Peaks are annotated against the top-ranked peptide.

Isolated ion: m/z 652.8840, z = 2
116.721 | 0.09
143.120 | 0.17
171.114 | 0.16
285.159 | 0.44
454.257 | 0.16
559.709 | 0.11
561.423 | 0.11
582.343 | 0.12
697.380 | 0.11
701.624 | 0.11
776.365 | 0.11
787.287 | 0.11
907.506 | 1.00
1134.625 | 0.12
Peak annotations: 582.343: y4; 697.380: y5 +D; 907.506: y7 +PI; 454.257: y7(2+); 1134.625: y9 +NL; 171.114: b2 +GI; 285.159: b3 +N; 143.120: a2
Candidates, best first:
#1 GINLPIDIFFR | strong, 90%
Modifications: none
Share of listed intensity explained: 78%
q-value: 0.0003
Observed mass: 1303.753 Da

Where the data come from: Sample details: material: cells; genotype: wild type; treatment: electron donor: methanol; dose: 20 mM; medium: sulfate basal medium with cobalt and vitamin B12; time: mid-exponential phase. For digestion, trypsin was used. Which instrument and fragmentation? Orbitrap Exploris 480 and HCD.